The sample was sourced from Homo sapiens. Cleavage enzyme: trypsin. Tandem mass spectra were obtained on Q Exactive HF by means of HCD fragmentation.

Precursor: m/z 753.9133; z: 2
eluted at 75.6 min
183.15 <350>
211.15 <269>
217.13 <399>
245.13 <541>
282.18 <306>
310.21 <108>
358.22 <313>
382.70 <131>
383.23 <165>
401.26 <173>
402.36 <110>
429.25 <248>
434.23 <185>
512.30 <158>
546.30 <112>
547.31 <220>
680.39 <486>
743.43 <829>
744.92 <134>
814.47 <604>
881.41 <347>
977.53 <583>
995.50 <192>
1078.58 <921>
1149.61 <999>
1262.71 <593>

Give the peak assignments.
183.15 (int PL-CO), 211.15 (int PL), 217.13 (a2), 245.13 (b2), 282.18 (int PLA), 358.22 (b3), 383.23 (int PLAT), 401.26 (a4), 429.25 (b4), 434.23 (y4), 512.30 (b5-H2O), 547.31 (y5), 680.39 (y13++), 743.43 (y7), 744.92 (p-H2O++), 814.47 (y8), 977.53 (y9), 1078.58 (y10), 1149.61 (y11), 1262.71 (y12)

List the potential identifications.
FPLATYAPVISAEK (confident, 99%)